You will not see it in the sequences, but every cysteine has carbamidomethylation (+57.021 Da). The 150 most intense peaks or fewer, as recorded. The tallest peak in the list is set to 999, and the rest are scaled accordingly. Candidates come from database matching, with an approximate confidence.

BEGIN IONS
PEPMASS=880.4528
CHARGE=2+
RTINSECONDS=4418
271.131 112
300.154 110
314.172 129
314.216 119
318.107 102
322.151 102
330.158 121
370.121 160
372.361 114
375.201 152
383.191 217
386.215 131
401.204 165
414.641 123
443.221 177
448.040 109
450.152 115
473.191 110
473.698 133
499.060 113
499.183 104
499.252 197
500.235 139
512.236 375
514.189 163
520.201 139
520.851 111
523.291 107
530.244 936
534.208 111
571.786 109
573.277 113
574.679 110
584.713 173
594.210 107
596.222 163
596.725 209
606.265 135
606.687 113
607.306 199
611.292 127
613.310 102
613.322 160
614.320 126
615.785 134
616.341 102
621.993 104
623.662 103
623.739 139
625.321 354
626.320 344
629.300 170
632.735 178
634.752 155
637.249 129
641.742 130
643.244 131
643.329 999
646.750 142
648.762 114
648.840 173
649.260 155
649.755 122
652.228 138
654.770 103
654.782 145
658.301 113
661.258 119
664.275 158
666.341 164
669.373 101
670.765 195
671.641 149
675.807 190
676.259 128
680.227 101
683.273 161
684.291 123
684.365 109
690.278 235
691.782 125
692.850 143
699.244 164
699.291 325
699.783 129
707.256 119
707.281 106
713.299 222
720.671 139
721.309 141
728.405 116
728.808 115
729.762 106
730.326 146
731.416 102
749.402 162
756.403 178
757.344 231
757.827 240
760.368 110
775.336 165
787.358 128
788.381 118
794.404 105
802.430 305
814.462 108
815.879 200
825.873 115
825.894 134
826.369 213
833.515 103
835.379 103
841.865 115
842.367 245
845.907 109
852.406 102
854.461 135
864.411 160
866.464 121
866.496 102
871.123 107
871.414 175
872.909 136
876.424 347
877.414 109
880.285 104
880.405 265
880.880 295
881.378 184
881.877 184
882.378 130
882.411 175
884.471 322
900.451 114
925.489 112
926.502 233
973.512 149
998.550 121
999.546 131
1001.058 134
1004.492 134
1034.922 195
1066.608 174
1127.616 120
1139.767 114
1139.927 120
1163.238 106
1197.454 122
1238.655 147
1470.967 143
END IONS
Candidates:
#1 SLEAEILQLQEELASS | likely
Observed mass: 1758.891 Da
Peaks accounted for: 643.33 b6, 530.24 b5, 512.24 b5-18, 625.32 b6-18, 876.42 y8, 884.47 b8, 383.19 b4-18, 499.25 int. QLQE, 756.40 b7, 401.20 b4, 500.24 int. LQEE, 1004.49 y9, 314.17 int. LEA, 866.46 b8-18

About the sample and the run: organism=Homo sapiens. Conditions of this sample: strain: FreeStyle 293-F; material: cells; treatment: vehicle (DMSO); time: 10 min. The proteins were cleaved with trypsin.